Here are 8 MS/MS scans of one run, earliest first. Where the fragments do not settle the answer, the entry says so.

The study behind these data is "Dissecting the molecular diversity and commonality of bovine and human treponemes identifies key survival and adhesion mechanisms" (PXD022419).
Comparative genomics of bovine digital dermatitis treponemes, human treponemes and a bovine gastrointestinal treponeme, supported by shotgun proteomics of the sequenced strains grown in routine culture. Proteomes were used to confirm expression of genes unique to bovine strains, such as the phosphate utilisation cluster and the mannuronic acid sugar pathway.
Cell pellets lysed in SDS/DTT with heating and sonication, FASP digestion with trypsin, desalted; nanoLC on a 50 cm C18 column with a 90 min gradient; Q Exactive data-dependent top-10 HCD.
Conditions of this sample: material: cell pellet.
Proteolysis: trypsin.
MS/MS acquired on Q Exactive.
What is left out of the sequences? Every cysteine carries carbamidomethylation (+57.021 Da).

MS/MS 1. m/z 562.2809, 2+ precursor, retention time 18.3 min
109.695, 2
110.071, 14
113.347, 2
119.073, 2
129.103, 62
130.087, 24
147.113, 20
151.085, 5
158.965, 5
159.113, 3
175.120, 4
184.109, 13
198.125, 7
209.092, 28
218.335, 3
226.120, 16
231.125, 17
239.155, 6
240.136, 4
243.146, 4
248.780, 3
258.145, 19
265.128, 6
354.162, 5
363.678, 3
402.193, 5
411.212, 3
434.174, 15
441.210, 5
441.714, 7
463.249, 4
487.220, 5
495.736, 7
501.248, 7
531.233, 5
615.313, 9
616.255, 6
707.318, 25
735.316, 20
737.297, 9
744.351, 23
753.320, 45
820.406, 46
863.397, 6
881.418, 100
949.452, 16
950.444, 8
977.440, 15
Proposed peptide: NKHEGFIEK with a sodium ion in place of a proton (+21.982 Da); the site is not settled
Certainty: 90%
Ion assignments:
Imm-H	110.071
y1-H2O	129.103
y1-NH3	130.087
y1	147.113
b2-NH3	226.120
b2	243.146
y2-H2O	258.145
y6-H2O++	363.678
y7++	441.210
b4	531.233
b6	735.316
y6	744.351
y7-H2O	863.397
y7	881.418
a8	949.452
b8	977.440

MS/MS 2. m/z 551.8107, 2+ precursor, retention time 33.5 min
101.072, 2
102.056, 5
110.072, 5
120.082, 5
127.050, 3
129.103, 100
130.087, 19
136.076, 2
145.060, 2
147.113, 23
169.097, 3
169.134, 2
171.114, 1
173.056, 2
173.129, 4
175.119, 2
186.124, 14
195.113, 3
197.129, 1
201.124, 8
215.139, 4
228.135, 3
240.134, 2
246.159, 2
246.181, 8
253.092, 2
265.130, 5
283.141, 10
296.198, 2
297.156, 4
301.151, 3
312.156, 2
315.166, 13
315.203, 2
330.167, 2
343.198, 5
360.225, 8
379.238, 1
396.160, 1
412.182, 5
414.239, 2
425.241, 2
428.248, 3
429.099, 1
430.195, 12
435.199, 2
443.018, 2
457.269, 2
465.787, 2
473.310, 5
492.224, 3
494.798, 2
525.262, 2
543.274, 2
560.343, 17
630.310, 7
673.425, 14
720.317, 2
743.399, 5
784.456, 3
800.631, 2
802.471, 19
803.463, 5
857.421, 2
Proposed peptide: N(deam)GKELSLNVK
Certainty: 99%
Ion assignments:
Imm-E	102.056
y1-H2O	129.103
y1-NH3	130.087
a2	145.060
y1	147.113
b2	173.056
internal LS-CO	173.129
internal GK	186.124
internal LS	201.124
internal LN	228.135
y2	246.181
b3-H2O	283.141
internal GKE-H2O	297.156
b3	301.151
internal ELS-H2O	312.156
internal GKE	315.166
internal ELS	330.167
y3-NH3	343.198
y3	360.225
b4-H2O	412.182
internal SLNV	414.239
internal GKEL	428.248
b4	430.195
y8-NH3++	457.269
y8++	465.787
y4	473.310
b5-H2O	525.262
b5	543.274
y5	560.343
b6	630.310
y6	673.425
b7	743.399
y7-H2O	784.456
y7	802.471

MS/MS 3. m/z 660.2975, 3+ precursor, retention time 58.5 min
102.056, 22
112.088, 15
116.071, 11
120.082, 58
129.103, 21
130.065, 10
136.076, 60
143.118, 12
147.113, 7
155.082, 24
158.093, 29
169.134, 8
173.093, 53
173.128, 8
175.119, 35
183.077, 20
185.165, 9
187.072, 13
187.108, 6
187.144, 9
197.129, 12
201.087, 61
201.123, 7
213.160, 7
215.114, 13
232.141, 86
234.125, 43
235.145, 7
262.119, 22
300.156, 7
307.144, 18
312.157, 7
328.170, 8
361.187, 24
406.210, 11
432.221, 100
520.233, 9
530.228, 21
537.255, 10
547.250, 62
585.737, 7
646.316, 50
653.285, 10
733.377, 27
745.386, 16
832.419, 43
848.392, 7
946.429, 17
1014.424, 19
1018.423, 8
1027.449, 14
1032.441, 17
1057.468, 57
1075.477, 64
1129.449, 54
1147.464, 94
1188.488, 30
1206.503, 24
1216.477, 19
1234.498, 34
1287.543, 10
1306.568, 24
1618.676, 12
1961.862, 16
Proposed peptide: EAVYTVFPSDSVVDAEGR, carrying a calcium ion in place of two protons (+37.947 Da) at an undetermined site
Certainty: 90%
Ion assignments:
a1	102.056
Imm-R-NH3	112.088
Imm-F	120.082
Imm-Y	136.076
y1-NH3	158.093
a2	173.093
internal TV-CO	173.128
y1	175.119
b2-H2O	183.077
internal DA	187.072
internal SV	187.108
b2	201.087
internal TV	201.123
y2-NH3	215.114
y2	232.141
b3	300.156
y3	361.187
y4	432.221
y5	547.250
y6	646.316
y7	745.386
y8	832.419
b10-H2O	1129.449
b10	1147.464
a11	1206.503
b11-H2O	1216.477
b11	1234.498

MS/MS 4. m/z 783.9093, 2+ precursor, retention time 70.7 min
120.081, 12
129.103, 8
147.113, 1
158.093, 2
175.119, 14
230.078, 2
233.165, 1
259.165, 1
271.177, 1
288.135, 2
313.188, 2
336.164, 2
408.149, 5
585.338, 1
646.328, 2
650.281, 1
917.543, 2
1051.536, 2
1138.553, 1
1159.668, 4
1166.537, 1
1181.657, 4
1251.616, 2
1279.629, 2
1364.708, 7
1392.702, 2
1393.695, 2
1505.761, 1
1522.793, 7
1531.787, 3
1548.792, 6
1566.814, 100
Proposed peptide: GVNDLETLTNSLLR with a sodium ion in place of a proton (+21.982 Da); the site is not settled
Certainty: 40%
Ion assignments:
a2	129.103
y1-NH3	158.093
y1	175.119
y2-NH3	271.177
y5-NH3	585.338
b6	650.281
y8	917.543
y9-NH3	1051.536
b11	1166.537
y10	1181.657
b12	1279.629
a13	1364.708
b13	1392.702
y12-NH3	1393.695
p	1566.814

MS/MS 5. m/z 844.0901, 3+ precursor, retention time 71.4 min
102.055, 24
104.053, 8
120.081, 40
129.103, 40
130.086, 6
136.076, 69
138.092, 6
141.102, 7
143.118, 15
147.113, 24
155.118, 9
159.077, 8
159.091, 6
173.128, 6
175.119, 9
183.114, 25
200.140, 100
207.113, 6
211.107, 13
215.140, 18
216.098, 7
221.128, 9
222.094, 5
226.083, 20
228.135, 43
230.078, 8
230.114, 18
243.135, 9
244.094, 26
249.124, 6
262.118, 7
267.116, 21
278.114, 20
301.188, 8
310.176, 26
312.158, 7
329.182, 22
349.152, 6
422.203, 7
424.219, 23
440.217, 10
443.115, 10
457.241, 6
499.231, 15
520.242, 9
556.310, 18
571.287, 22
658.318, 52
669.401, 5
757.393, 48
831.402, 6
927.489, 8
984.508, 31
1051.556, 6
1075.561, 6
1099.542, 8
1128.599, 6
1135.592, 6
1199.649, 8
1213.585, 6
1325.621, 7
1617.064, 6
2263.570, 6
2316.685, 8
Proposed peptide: NLTGAVLYNEIENN(deam)GGIVSFNYK
Certainty: 90%
Ion assignments:
Imm-E	102.055
Imm-F	120.081
y1-H2O	129.103
y1-NH3	130.086
Imm-Y	136.076
y1	147.113
internal TG	159.077
a2	200.140
b2-NH3	211.107
internal LT	215.140
internal NE-CO	216.098
internal NE-H2O	226.083
b2	228.135
internal NN(deam)	230.078
internal TGA	230.114
internal EI	243.135
internal NE	244.094
internal FN	262.118
internal YN	278.114
a3	301.188
y2	310.176
b3-NH3	312.158
b3	329.182
internal SFN	349.152
y3	424.219
b5-NH3	440.217
b5	457.241
internal LYNE	520.242
b6	556.310
y4	571.287
y5	658.318
b7	669.401
y6	757.393
y8	927.489
y9	984.508
y10	1099.542
y11	1213.585
y12-NH3	1325.621

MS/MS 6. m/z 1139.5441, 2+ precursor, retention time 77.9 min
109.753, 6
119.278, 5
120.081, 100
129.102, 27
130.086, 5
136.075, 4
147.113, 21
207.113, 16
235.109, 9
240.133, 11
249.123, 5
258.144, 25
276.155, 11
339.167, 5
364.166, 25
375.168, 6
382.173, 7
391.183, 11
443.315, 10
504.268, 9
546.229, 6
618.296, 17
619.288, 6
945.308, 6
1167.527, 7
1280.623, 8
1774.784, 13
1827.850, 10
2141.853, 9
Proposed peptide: FSFASACNLLGLEVQDLDEK plus a sodium ion in place of a proton (+21.982 Da), site not determined
Certainty: 40%
Ion assignments:
Imm-F	120.081
y1-H2O	129.102
y1-NH3	130.086
y1	147.113
a2	207.113
b2	235.109
y2-H2O	258.144
y2	276.155
b3-H2O	364.166
b3	382.173
y3	391.183
y4	504.268
y5	619.288
y10	1167.527
y11	1280.623
b16	1774.784

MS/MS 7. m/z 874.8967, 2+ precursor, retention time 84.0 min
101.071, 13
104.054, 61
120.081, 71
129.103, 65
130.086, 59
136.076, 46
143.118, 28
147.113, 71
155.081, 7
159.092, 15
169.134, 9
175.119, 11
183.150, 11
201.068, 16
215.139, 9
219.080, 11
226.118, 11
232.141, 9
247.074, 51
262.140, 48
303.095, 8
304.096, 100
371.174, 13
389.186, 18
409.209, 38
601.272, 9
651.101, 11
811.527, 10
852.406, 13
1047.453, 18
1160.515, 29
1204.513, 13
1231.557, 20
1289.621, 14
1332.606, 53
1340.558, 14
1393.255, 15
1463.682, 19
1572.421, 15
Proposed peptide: MDGITALEQIMDFDK, carrying a sodium ion in place of a proton (+21.982 Da) at an undetermined site
Certainty: 90%
Ion assignments:
Imm-Q	101.071
Imm-M	104.054
Imm-F	120.081
y1-H2O	129.103
y1-NH3	130.086
y1	147.113
internal IT	215.139
a2	219.080
b2	247.074
y2	262.140
b3	304.096
y3	409.209
y8	1047.453
y9	1160.515
y10	1231.557
y11	1332.606
b12	1340.558

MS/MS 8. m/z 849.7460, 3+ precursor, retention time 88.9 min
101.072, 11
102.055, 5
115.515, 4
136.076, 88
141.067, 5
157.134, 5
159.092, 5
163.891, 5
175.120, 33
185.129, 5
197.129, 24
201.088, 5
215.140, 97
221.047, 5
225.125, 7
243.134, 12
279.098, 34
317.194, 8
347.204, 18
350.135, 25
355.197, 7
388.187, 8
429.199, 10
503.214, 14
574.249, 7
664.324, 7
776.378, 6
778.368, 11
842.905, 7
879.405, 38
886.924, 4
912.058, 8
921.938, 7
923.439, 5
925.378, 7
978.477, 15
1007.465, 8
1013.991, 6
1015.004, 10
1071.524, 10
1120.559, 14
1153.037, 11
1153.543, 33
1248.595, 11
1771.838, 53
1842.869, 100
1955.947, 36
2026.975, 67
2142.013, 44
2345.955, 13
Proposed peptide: ELYDALASTIAEQLQTNWMATR + a sodium ion in place of a proton (+21.982 Da) (site open)
Certainty: 90%
Ion assignments:
Imm-Q	101.072
a1	102.055
Imm-Y	136.076
internal AL-CO	157.134
Imm-W	159.092
y1	175.120
internal AL	185.129
a2	215.140
b2-H2O	225.125
b2	243.134
internal YD	279.098
y3	347.204
internal YDA	350.135
b3-H2O	388.187
b4-H2O	503.214
b5-H2O	574.249
y5	664.324
b7	776.378
y6	778.368
y14++	842.905
y7	879.405
y16++	921.938
y17++	978.477
y8	1007.465
y18++	1013.991
y19++	1071.524
y9	1120.559
y20++	1153.037
y10	1248.595
y15	1771.838
y16	1842.869
y17	1955.947
y18	2026.975
y19	2142.013